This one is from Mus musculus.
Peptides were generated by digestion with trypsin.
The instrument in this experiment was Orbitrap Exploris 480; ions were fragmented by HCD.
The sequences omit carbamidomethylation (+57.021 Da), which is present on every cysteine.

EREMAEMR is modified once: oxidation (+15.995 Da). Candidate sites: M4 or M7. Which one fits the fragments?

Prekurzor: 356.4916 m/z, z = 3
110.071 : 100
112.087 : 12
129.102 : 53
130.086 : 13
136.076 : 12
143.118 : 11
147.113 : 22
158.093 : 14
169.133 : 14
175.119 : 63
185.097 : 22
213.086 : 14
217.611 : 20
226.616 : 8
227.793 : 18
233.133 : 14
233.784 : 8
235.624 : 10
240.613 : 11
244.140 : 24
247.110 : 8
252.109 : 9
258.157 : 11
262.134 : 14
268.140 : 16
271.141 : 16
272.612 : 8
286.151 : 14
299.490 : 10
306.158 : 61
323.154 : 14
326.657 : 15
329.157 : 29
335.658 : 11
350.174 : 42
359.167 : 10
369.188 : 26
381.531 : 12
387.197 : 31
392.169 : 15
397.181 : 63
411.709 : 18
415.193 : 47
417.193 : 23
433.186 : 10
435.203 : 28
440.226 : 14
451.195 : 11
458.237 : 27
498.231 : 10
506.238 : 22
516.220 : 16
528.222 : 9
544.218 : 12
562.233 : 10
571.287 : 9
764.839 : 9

The modified site is M4, giving EREM[Oxidation]AEMR. A modification at M4 accounts for y2 at 306.158, y3 at 435.203 and y4 at 506.238, whereas one at M7 does not.

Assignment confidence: 99%
Ions assigned: 112.087 (immonium R-NH3), 158.093 (y1-NH3), 175.119 (y1), 258.157 (a2), 268.140 (b2-H2O), 272.612 (b4-H2O^2), 286.151 (b2), 306.158 (y2), 387.197 (a3), 397.181 (b3-H2O), 415.193 (b3), 417.193 (y3-H2O), 433.186 (int REM[Oxidation]), 435.203 (y3), 498.231 (b4-CH4SO), 506.238 (y4), 544.218 (b4-H2O), 562.233 (b4)